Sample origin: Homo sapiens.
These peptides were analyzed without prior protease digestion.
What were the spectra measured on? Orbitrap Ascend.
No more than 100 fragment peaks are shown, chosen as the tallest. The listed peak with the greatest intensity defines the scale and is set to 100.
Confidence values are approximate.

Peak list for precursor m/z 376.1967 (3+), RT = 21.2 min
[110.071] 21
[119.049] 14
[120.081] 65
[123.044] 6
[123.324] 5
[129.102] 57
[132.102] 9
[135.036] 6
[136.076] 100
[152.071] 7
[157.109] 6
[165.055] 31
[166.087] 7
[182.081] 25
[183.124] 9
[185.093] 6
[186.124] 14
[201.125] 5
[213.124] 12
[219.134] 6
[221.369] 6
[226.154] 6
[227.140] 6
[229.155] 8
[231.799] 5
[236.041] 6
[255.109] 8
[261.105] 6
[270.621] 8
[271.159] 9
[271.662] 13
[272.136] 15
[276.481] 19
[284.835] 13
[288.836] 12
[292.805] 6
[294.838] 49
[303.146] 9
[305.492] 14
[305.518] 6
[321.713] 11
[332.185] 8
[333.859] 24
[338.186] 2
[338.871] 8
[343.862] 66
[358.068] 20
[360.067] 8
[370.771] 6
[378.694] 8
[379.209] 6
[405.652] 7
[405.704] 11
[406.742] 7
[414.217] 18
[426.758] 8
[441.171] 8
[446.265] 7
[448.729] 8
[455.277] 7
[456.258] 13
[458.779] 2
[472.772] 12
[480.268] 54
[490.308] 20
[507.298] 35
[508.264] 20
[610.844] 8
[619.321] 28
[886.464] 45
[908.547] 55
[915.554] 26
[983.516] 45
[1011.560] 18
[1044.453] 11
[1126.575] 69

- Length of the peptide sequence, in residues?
  A total of 9 residues.

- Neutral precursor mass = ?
  1125.568 Da, where the mass equals 3 times (m/z − 1.00728).

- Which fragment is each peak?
  213.124 y2 +PP, 456.258 y4 +RS, 619.321 y5 +Y, 378.694 y6^2+ +H, 272.136 b2 +DR, 508.264 b4 +VH, 414.217 b6^2+ +YR, 255.109 b2-NH3, 405.704 b6-NH3^2+, 448.729 b7-H2O^2+, 480.268 a4, 1126.575 precursor, 110.071 H immonium, 136.076 Y immonium

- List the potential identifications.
    DRVHYRSPP (confidence 0.99)

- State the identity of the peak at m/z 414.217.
  m/z 414.217 is assigned as b6^2+, that is, the first 6 residues (DRVHYR), charge 2+.